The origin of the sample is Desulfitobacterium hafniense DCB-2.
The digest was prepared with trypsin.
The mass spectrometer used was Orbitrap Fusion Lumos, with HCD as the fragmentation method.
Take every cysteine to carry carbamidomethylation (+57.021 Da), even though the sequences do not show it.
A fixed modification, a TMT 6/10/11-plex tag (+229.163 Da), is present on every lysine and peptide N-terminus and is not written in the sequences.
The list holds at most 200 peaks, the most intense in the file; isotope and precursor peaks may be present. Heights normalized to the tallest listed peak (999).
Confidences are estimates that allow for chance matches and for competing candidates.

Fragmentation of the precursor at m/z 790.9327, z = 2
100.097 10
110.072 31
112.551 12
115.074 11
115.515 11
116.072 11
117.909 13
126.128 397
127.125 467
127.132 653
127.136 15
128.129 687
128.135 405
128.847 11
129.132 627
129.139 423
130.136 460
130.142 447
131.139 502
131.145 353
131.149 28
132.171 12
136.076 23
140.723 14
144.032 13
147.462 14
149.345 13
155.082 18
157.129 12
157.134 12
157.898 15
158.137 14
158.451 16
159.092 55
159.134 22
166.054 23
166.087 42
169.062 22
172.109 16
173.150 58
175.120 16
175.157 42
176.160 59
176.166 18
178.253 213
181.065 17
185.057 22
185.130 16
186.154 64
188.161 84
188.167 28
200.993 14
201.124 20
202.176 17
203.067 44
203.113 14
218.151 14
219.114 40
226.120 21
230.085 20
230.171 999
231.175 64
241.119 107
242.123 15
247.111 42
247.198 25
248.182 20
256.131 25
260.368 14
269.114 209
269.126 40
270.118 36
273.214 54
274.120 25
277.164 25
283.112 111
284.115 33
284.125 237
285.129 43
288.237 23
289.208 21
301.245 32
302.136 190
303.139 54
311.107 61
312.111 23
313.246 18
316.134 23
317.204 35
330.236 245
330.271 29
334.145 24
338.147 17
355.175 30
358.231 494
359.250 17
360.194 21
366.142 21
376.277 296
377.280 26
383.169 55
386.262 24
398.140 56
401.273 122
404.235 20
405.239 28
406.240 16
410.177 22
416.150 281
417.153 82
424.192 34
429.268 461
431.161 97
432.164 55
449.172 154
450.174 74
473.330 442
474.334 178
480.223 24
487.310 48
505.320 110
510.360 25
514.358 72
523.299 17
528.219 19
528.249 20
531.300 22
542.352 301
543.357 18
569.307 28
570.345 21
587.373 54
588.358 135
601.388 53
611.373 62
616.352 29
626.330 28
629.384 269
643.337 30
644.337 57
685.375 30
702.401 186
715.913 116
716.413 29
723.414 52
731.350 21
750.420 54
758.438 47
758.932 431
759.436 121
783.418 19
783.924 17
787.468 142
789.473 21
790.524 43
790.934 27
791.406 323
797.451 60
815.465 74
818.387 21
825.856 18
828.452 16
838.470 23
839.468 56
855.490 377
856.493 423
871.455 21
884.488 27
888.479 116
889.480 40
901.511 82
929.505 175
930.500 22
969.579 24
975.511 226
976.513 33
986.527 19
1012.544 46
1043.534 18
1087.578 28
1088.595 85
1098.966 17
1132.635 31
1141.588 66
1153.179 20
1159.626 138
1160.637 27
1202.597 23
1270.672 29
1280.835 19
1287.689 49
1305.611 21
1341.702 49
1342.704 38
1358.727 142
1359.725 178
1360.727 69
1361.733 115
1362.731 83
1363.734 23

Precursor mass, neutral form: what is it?
1579.851 Da = 2 × (m/z − 1.00728).

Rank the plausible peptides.
QALSWNM[+15.9949]EK, probability 0.99

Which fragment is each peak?
126.128 = reporter ion | 127.125 = reporter ion | 127.132 = reporter ion | 127.136 = reporter ion | 128.129 = reporter ion | 128.135 = reporter ion | 129.132 = reporter ion | 129.139 = reporter ion | 130.136 = reporter ion | 130.142 = reporter ion | 131.139 = reporter ion | 131.145 = reporter ion | 131.149 = reporter ion | 159.092 = immonium W | 230.171 = intact tag | 231.175 = intact tag iso1 | 330.236 = a1 | 358.231 = b1 | 359.250 = y1-NH3 | 376.277 = y1 | 377.280 = y1 iso1 | 401.273 = a2 | 429.268 = b2 | 487.310 = y2-H2O | 505.320 = y2 | 514.358 = a3 | 542.352 = b3 | 543.357 = b3 iso1 | 588.358 = y3-CH4SO | 601.388 = a4 | 611.373 = b4-H2O | 629.384 = b4 | 702.401 = y4-CH4SO | 758.932 = precursor-CH4SO++ | 759.436 = precursor-CH4SO++ iso1 | 787.468 = a5 | 790.934 = precursor++ | 797.451 = b5-H2O | 815.465 = b5 | 888.479 = y5-CH4SO | 889.480 = y5-CH4SO iso1 | 901.511 = a6 | 929.505 = b6 | 975.511 = y6-CH4SO | 976.513 = y6-CH4SO iso1 | 1012.544 = b7-CH4SO | 1088.595 = y7-CH4SO | 1141.588 = b8-CH4SO

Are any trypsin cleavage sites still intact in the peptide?
There are none.

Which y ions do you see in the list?
y1 and y2.